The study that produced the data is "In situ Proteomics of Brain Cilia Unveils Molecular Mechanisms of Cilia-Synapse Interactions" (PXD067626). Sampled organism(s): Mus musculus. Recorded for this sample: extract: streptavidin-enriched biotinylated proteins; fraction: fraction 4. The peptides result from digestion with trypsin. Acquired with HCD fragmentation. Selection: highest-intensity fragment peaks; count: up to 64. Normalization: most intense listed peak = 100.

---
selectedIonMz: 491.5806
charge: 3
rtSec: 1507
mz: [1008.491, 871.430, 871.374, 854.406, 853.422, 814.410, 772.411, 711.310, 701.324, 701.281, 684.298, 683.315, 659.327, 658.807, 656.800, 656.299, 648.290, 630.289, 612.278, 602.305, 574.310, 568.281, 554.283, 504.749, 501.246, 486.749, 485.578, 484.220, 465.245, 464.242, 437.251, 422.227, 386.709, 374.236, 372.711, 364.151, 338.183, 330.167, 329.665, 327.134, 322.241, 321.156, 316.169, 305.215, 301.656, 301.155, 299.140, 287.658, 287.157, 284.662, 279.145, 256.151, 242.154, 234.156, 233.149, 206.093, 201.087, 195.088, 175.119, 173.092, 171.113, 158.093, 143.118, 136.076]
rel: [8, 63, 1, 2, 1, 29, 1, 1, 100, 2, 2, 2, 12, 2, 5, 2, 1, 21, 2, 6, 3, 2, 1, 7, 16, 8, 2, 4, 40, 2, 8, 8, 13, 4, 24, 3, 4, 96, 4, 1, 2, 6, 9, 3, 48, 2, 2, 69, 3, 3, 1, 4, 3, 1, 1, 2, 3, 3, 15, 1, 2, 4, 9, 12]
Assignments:
- 175.119: y1
- 338.183: y2
- 501.246: y3
- 630.289: y4
- 701.324: y5
- 814.410: y6
- 871.430: y7
- 1008.491: y8
- 504.749: y8(2+)
- 465.245: b1
- 602.305: b2
- 301.656: b2(2+)
- 659.327: b3
- 330.167: b3(2+)
- 772.411: b4
- 386.709: b4(2+)
- 422.227: b5(2+)
- 486.749: b6(2+)
- 568.281: b7(2+)
- 158.093: y1-17
- 321.156: y2-17
- 484.220: y3-17
- 612.278: y4-18
- 683.315: y5-18
- 684.298: y5-17
- 853.422: y7-18
- 854.406: y7-17
- 437.251: a1
- 574.310: a2
- 485.578: p-18(3+)
- 143.118: GI-28 internal
- 171.113: GI internal
- 173.092: AE-28 internal
- 195.088: HG internal
- 201.087: AE internal
- 299.140: YY-28 internal
- 327.134: YY internal
- 364.151: AEY internal
- 136.076: immonium Y
- 305.215: cleaved tag
Best hit: (+304.21)-C(+57.02)HGIAEYYR
Est. probability: 99%
Modified residues: a TMTpro tag on the N-terminus and carbamidomethylation on C1
Molecular formula: C59[13C]7H98N16[15N]2O18S
Monoisotopic mass: 1471.7203 Da
Mass error: -0.2 ppm
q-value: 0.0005
From protein: Mitochondrial nicotinamide adenine dinucleotide transporter SLC25A51 (Slc25a51, Q5HZI9)
Organism: Mus musculus
Neutral mass: 1471.720 Da
Residues the ladder does not order: none